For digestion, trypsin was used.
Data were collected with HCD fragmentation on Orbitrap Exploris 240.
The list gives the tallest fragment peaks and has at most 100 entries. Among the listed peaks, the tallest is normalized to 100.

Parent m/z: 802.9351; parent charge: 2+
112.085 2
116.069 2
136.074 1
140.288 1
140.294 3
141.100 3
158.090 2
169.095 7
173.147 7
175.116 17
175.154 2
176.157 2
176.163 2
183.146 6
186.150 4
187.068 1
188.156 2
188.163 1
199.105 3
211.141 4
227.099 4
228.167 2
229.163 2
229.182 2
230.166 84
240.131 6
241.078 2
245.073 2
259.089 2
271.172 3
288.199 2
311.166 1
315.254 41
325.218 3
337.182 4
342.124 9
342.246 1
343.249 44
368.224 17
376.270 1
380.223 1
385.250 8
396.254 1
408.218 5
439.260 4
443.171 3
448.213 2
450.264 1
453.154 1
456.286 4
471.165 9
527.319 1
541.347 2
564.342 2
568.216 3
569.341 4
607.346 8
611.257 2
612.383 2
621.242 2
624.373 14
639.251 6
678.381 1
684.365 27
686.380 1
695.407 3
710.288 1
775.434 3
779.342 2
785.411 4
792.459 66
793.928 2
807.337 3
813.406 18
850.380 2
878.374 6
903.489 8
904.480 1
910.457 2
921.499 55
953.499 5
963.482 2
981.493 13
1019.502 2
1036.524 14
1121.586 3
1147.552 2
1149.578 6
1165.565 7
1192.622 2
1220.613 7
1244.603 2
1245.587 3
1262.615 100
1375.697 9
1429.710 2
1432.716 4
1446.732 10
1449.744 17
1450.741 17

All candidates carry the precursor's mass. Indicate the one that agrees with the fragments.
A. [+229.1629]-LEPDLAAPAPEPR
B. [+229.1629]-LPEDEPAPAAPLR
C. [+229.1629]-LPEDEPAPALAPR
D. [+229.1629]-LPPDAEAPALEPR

[+229.1629]-LPEDEPAPAAPLR, option B.

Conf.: near certain
Assignments: 112.09 -> R-NH3 immonium, 141.10 -> int(PA-CO), 158.09 -> y1-NH3, 169.10 -> int(PA), 175.12 -> y1, 183.15 -> int(PL-CO), 199.11 -> int(PE-CO), 211.14 -> int(PL), 227.10 -> int(PE), 230.17 -> tag ion, 240.13 -> int(APA), 245.07 -> int(ED), 271.17 -> y2-NH3, 288.20 -> y2, 311.17 -> int(APAA), 315.25 -> a1, 337.18 -> int(PAPA), 342.12 -> int(PED), 343.25 -> b1, 368.22 -> y3-NH3, 385.25 -> y3, 408.22 -> int(PAPAA), 439.26 -> y4-NH3, 450.26 -> int(PAAPL), 456.29 -> y4, 471.17 -> int(PEDE), 527.32 -> y5, 541.35 -> a3, 568.22 -> int(PEDEP), 569.34 -> b3, 607.35 -> y6-NH3, 624.37 -> y6, 639.25 -> int(PEDEPA), 678.38 -> y7-NH3, 684.37 -> b4, 695.41 -> y7, 775.43 -> y8-NH3, 785.41 -> a5, 792.46 -> y8, 793.93 -> precursor-H2O^2+, 813.41 -> b5, 903.49 -> y9-H2O, 904.48 -> y9-NH3, 910.46 -> b6, 921.50 -> y9, 953.50 -> a7, 963.48 -> b7-H2O, 981.49 -> b7, 1019.50 -> y10-NH3, 1036.52 -> y10, 1121.59 -> a9, 1147.55 -> y11-H2O, 1149.58 -> b9, 1165.57 -> y11, 1192.62 -> a10, 1220.61 -> b10, 1244.60 -> y12-H2O, 1245.59 -> y12-NH3, 1262.62 -> y12